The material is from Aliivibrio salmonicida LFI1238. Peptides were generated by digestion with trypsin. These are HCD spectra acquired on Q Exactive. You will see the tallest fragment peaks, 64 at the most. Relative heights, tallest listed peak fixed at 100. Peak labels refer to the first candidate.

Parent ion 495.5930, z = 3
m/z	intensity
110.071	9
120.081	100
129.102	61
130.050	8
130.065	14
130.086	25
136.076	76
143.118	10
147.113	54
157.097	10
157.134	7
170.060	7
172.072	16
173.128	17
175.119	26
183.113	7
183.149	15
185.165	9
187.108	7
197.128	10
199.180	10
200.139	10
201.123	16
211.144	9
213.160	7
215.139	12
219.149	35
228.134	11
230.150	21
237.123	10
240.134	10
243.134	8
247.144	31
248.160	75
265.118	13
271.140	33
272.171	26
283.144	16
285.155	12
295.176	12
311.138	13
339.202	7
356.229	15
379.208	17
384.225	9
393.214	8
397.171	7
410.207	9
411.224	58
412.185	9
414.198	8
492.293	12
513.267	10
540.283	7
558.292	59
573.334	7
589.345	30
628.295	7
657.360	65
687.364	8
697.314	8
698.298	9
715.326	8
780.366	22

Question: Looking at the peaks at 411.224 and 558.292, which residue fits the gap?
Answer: The peaks are 147.068 apart, matching phenylalanine (F) with residue mass 147.068.

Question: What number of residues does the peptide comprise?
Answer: The peptide is 13 residues long.

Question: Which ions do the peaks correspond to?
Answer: 147.113 -> y1 +K, 248.160 -> y2 +T, 411.224 -> y3 +Y, 558.292 -> y4 +F, 657.360 -> y5 +V, 157.097 -> b2 +VG, 271.140 -> b3 +N, 384.225 -> b4 +L, 513.267 -> b5 +E, 628.295 -> b6 +D, 715.326 -> b7 +S, 130.086 -> y1-NH3, 230.150 -> y2-H2O, 393.214 -> y3-H2O, 540.283 -> y4-H2O, 697.314 -> b7-H2O, 698.298 -> b7-NH3, 129.102 -> a2, 356.229 -> a4, 172.072 -> int(GN), 173.128 -> int(SI-CO), 183.113 -> int(SI-H2O), 185.165 -> int(IV-CO), 200.139 -> int(NL-CO), 201.123 -> int(SI), 213.160 -> int(IV), 215.139 -> int(LE-CO), 219.149 -> int(VF-CO), 228.134 -> int(NL), 237.123 -> int(YT-CO), 243.134 -> int(LE), 247.144 -> int(VF), 265.118 -> int(YT), 283.144 -> int(FY-CO), 285.155 -> int(GNL), 311.138 -> int(FY), 410.207 -> int(VFY), 412.185 -> int(FYT), 414.198 -> int(GNLE), 120.081 -> imm(F), 136.076 -> imm(Y)

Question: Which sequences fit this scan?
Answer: VGNLEDSIVFYTK
Chance of being right: 99%
Next best: none in contention

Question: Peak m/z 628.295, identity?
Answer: m/z 628.295 = b6; the first 6 residues (VGNLED), charge 1+.

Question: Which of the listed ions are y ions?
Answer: y1, y2, y3, y4 and y5.

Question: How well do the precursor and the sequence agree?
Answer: From the calculated m/z, 495.5926, an error of +0.9 ppm follows.